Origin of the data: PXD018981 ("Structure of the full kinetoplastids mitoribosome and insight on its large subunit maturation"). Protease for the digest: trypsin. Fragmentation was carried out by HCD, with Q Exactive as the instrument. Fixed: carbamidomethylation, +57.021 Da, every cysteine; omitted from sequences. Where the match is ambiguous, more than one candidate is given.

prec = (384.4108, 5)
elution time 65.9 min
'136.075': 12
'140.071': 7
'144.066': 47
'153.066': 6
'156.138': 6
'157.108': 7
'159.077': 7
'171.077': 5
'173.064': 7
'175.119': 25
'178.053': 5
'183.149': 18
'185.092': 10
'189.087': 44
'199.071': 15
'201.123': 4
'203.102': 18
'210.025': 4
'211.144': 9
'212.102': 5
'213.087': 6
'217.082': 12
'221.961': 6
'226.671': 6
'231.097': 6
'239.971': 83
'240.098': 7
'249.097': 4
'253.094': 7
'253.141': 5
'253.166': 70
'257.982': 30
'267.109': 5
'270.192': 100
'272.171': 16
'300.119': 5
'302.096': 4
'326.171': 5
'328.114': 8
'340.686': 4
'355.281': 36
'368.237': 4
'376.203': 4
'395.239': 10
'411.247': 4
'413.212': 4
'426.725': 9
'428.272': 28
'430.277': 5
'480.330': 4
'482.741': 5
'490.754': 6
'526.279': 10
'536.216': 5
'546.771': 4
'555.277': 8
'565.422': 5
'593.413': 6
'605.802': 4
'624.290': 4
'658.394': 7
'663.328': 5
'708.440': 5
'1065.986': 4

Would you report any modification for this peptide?
The answer is no.

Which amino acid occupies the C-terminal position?
Arginine [R].

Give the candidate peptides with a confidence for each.
#1 LRIPLDTEQTAHDRPR - 0.99

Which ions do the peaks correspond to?
b2 270.192
b2-17 253.166
DT-28 internal 189.087
a3 355.281
y3 428.272
y1 175.119
TE-28 internal 203.102
IP-28 internal 183.149
y2 272.171
DT-18 internal 199.071
DT internal 217.082
IP internal 211.144
y7^2 426.725
y9^2 555.277
y1-18 157.108
HD internal 253.094
TE-18 internal 213.087
TE internal 231.097
b5 593.413
y8^2 490.754
PLD internal 326.171
b6 708.440
a5 565.422
y5-17 663.328
b4 480.330
y10^2 605.802
y3-17 411.247
y5^2 340.686
y6^2 376.203

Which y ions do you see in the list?
y1, y2, y3, y5, y6, y7, y8, y9 and y10.

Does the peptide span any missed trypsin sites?
1 skipped, after R2.

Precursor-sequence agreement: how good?
From the calculated m/z, 384.4109, an error of -0.2 ppm follows.

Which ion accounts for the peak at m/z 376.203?
The m/z 376.203 peak is y6^2, meaning the last 6 residues (AHDRPR), charge 2+.